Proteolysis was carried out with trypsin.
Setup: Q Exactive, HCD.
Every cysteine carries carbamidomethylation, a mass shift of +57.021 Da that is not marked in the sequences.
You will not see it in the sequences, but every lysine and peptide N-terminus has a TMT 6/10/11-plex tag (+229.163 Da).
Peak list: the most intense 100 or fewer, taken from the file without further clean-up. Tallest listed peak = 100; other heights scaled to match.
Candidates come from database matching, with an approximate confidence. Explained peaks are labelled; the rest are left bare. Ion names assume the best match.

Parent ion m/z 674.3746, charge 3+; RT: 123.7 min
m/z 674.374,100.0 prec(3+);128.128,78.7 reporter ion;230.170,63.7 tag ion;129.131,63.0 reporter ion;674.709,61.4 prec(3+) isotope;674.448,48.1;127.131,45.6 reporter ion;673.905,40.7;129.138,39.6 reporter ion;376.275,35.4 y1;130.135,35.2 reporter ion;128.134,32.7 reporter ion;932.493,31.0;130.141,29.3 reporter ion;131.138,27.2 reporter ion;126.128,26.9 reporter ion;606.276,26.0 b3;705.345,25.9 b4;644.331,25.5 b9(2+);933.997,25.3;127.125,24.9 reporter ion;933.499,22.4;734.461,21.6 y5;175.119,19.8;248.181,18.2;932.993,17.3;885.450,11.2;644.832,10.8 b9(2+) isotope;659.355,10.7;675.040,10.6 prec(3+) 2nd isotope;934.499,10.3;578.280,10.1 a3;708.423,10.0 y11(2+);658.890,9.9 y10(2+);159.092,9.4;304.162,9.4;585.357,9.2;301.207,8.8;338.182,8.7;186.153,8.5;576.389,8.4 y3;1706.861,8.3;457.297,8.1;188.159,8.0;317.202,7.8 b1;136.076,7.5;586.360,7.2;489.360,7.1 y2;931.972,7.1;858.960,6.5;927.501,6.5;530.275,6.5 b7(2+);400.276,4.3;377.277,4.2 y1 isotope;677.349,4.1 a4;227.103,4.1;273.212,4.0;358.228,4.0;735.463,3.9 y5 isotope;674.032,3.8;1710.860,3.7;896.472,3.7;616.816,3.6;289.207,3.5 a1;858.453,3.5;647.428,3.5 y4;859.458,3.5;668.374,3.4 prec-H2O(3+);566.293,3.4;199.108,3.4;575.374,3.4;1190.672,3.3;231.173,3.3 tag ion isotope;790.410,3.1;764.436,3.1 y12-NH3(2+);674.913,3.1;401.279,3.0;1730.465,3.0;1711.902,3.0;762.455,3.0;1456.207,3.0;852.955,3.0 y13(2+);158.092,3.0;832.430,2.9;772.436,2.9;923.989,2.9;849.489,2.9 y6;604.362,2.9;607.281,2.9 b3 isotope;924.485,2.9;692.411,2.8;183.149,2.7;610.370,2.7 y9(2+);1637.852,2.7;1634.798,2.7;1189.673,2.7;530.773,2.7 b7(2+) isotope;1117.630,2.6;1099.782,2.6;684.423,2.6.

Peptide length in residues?
14 residues long.

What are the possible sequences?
{"SCEVPTRLN(+0.98)SASLK": "99%"}

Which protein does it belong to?
Complement decay-accelerating factor (CD55, P08174), residues 97 to 110.

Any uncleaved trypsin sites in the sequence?
The sequence shows 1: after R7.